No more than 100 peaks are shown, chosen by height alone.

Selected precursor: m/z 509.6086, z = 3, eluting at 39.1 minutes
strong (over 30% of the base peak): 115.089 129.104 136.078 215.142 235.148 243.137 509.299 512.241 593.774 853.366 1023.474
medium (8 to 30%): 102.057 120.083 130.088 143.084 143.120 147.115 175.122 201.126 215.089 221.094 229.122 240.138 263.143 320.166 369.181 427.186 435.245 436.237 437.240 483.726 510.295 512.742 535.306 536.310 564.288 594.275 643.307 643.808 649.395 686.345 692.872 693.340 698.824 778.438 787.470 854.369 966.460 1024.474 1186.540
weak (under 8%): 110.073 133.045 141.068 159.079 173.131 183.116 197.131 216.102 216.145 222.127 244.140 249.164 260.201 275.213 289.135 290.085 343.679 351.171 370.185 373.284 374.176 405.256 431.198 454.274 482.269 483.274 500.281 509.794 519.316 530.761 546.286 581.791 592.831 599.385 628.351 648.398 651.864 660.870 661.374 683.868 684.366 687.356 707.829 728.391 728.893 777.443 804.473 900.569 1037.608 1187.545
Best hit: AAEAM[Oxidation]HITSPELLK
How sure: 90%
PTMs: oxidation on M5
Calculated mass: 1525.7810 Da
Matched intensity: 18%
Cleavages seen: 10 of 13
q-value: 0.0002
Species: Brochothrix thermosphacta
Neutral mass: 1525.804 Da
Peaks accounted for:
ion	m/z
E immonium	102.057
H immonium	110.073
a2	115.089
y1-H2O	129.104
y1-NH3	130.088
b2	143.084
y1	147.115
y2	260.201
y3	373.284
y9++	519.316
y10++	592.831
y5	599.385
y11++	628.351
y12-CH4SO++	660.870
y12-CH4SO++ iso1	661.374
y12-H2O++	683.868
y12-H2O++ iso1	684.366
y12++	692.872
y13++	728.391
y13++ iso1	728.893
y7	787.470
y9	1037.608
Apparently also in the isolation window: LEVYGIC[Carbamidomethyl]EEC[Carbamidomethyl]KK, 3+, precursor 509.92. Ions: b2 243.137, y2 275.213, y3 435.245, y4 564.288, y6 853.366, y7 966.460, y8 1023.474, y9 1186.540

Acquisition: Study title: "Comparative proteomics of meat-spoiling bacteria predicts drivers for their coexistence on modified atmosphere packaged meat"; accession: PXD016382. Recorded for this sample: material: bacterial cells; medium: meat simulation medium; time: exponential growth phase. Digestion enzyme: trypsin. Peptides were fragmented with HCD and the spectra were recorded on Q Exactive HF-X.